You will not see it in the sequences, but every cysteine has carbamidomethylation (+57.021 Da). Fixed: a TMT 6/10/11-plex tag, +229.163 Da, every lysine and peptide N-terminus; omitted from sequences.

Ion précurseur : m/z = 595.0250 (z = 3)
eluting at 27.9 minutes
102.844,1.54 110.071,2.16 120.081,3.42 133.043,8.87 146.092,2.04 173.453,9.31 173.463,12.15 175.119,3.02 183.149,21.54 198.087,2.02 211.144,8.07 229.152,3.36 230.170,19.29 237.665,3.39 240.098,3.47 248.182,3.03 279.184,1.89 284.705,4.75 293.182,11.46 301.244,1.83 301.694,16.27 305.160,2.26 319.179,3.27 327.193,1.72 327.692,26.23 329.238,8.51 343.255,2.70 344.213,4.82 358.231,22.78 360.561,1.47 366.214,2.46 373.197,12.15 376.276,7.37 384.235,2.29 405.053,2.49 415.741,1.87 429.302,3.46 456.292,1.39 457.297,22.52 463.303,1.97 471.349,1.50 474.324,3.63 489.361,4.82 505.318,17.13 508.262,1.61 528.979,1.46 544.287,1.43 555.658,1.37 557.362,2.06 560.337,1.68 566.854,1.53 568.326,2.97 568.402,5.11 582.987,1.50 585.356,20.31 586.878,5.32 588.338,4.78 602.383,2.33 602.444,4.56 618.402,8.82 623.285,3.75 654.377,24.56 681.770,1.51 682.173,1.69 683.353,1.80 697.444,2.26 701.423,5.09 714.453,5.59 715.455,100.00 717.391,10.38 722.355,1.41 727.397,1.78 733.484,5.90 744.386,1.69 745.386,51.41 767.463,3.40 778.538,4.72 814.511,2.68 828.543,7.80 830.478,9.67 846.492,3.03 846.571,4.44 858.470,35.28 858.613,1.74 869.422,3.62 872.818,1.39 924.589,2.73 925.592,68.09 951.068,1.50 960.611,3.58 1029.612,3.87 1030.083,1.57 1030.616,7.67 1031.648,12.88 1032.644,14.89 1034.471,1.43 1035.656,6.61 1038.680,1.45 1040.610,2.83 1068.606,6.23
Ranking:
  VQQCIPLPLKE 0.99
Modified residues: only the fixed ones | Precursor error: +2.9 ppm | Intensity explained: 60% | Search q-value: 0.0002 | Taxon: Homo sapiens | Order not fixed by the main ion series: K10-E11
Ions assigned: 715.455: y_4; 925.592: y_6; 745.386: b_4; 858.470: b_5; 358.231: y_4++; 457.297: b_2; 183.149: int IP-CO; 585.356: b_3; 230.170: tag ion; 505.318: y_2; 717.391: a_4; 830.478: a_5; 133.043: imm. C(cam); 618.402: y_3; 329.238: b_1; 211.144: int IP; 828.543: y_5; 1068.606: b_7; 568.402: int PLK; 778.538: int PLPLK; 429.302: a_2; 568.326: b_3-NH3; 1040.610: a_7; 697.444: y_4-H2O; 557.362: a_3; 463.303: y_6++; 301.244: a_1; 471.349: int LK; 1038.680: y_7

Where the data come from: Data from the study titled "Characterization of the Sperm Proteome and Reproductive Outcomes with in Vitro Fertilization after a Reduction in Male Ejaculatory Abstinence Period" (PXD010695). Sampled organism(s): Homo sapiens. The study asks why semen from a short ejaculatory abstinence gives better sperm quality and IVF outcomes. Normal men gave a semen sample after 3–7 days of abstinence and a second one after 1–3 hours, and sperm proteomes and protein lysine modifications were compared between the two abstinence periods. Conditions of this sample: material: sperm from semen; clinical group: normal. The digest was prepared with trypsin. These are HCD spectra acquired on Orbitrap Fusion.